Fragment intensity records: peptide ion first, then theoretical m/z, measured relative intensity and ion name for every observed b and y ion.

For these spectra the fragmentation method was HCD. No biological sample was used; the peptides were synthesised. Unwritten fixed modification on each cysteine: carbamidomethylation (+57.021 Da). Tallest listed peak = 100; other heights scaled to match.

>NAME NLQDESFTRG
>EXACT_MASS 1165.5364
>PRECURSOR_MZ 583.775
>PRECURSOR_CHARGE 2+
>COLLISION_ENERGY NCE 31
m/z (Th)	Height	assignment
228.134	35	b(2)
232.140	5	y(2)
333.188	16	y(3)
356.193	15	b(3)
470.212	7	y(8)²⁺
471.220	2	b(4)
480.257	19	y(4)
526.754	3	y(9)²⁺
567.289	33	y(5)
696.331	38	y(6)
811.358	89	y(7)
939.417	100	y(8)
1052.501	2	y(9)

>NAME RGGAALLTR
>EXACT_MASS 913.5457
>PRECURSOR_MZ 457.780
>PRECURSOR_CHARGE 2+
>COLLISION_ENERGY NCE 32
m/z (Th)	Height	assignment
175.119	100	y(1)
276.167	7	y(2)
389.251	5	y(3)
413.226	21	b(5)
526.310	60	b(6)
573.372	7	y(5)
639.394	52	b(7)
644.409	5	y(6)
701.430	16	y(7)
740.441	21	b(8)
758.452	67	y(8)

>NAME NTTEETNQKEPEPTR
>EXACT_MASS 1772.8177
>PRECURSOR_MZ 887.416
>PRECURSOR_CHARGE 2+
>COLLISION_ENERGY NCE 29
m/z (Th)	Height	assignment
175.119	7	y(1)
216.098	21	b(2)
276.167	2	y(2)
317.146	3	b(3)
373.219	37	y(3)
446.188	5	b(4)
502.262	3	y(4)
575.231	7	b(5)
599.315	100	y(5)
600.304	21	y(10)²⁺
664.826	11	y(11)²⁺
676.278	4	b(6)
728.357	45	y(6)
729.347	16	y(12)²⁺
779.871	31	y(13)²⁺
830.395	17	y(14)²⁺
856.452	26	y(7)
918.380	6	b(8)
984.511	12	y(8)
1046.475	4	b(9)
1098.554	24	y(9)
1175.517	30	b(10)
1199.601	28	y(10)
1328.644	22	y(11)
1401.613	10	b(12)
1457.687	15	y(12)
1558.734	9	y(13)

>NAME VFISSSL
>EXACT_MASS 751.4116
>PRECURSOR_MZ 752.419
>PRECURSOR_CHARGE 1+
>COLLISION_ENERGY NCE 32
m/z (Th)	Height	assignment
219.134	9	y(2)
247.144	100	b(2)
306.166	5	y(3)
360.228	17	b(3)
393.198	6	y(4)
447.260	9	b(4)
506.282	7	y(5)

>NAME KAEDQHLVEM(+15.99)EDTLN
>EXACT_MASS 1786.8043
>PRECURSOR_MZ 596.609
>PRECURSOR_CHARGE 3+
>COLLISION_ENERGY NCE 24
m/z (Th)	Height	assignment
133.061	100	y(1)
246.145	13	y(2)
355.167	1	b(6)²⁺
411.709	1	b(7)²⁺
444.209	4	b(4)
525.764	4	b(9)²⁺
599.282	7	b(10)²⁺
663.803	9	b(11)²⁺
709.326	2	b(6)
721.317	25	b(12)²⁺
771.841	91	b(13)²⁺
822.410	2	b(7)
828.383	75	b(14)²⁺
921.479	4	b(8)
1050.521	2	b(9)

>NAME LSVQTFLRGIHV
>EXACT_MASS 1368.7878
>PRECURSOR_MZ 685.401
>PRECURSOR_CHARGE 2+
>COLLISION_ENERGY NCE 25
m/z (Th)	Height	assignment
201.123	8	b(2)
255.145	65	y(2)
300.192	2	b(3)
368.229	2	y(3)
425.251	8	y(4)
428.250	5	b(4)
501.790	3	b(9)²⁺
529.298	3	b(5)
535.809	22	y(9)²⁺
558.332	1	b(10)²⁺
581.352	10	y(5)
585.343	40	y(10)²⁺
626.862	100	b(11)²⁺
628.859	27	y(11)²⁺
694.436	12	y(6)
841.504	14	y(7)
942.552	24	y(8)
945.552	6	b(8)
1002.573	4	b(9)
1070.611	16	y(9)
1115.657	46	b(10)
1169.679	3	y(10)
1256.711	1	y(11)

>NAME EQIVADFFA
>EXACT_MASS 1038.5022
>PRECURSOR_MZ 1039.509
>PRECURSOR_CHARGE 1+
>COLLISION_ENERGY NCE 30
m/z (Th)	Height	assignment
237.123	10	y(2)
258.108	100	b(2)
371.193	80	b(3)
384.192	3	y(3)
470.261	19	b(4)
541.298	8	b(5)
656.325	11	b(6)
669.324	2	y(6)
803.393	8	b(7)

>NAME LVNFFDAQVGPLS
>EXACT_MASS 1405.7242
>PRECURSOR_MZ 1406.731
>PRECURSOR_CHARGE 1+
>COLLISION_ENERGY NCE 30
m/z (Th)	Height	assignment
213.160	24	b(2)
316.187	39	y(3)
327.203	100	b(3)
373.208	48	y(4)
472.277	25	y(5)
474.271	69	b(4)
600.335	18	y(6)
621.340	35	b(5)
671.372	11	y(7)
736.366	44	b(6)
807.404	58	b(7)
935.462	66	b(8)
1034.531	36	b(9)
1091.552	8	b(10)

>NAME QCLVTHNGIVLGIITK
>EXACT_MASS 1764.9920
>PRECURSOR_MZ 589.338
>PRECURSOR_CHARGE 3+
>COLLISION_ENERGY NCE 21
m/z (Th)	Height	assignment
289.096	18	b(2)
372.255	18	y(7)²⁺
455.714	9	b(8)²⁺
512.256	18	b(9)²⁺
531.350	64	y(5)
561.790	18	b(10)²⁺
633.382	55	y(12)²⁺
644.434	64	y(6)
682.917	36	y(13)²⁺
739.459	45	y(14)²⁺
743.503	100	y(7)
819.474	9	y(15)²⁺
913.608	9	y(9)

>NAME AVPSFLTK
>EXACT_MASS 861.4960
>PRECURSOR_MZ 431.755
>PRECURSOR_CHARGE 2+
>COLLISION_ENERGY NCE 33
m/z (Th)	Height	assignment
147.113	16	y(1)
171.113	32	b(2)
248.160	35	y(2)
346.703	99	y(6)²⁺
361.245	21	y(3)
508.313	34	y(4)
595.345	77	y(5)
692.398	100	y(6)

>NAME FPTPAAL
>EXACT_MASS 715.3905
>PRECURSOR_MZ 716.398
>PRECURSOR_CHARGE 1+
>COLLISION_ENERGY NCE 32
m/z (Th)	Height	assignment
132.102	3	y(1)
203.139	11	y(2)
245.128	23	b(2)
274.176	7	y(3)
346.176	24	b(3)
371.229	100	y(4)
472.277	10	y(5)
514.266	7	b(5)
569.329	8	y(6)
585.303	12	b(6)

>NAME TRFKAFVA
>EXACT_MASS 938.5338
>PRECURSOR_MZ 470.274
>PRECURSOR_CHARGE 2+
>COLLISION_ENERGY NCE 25
m/z (Th)	Height	assignment
189.123	23	y(2)
258.156	4	b(2)
336.192	3	y(3)
376.216	24	b(6)²⁺
405.224	2	b(3)
419.750	1	y(7)²⁺
425.750	100	b(7)²⁺
533.319	14	b(4)
604.357	19	b(5)
682.392	3	y(6)
751.425	32	b(6)
850.493	2	b(7)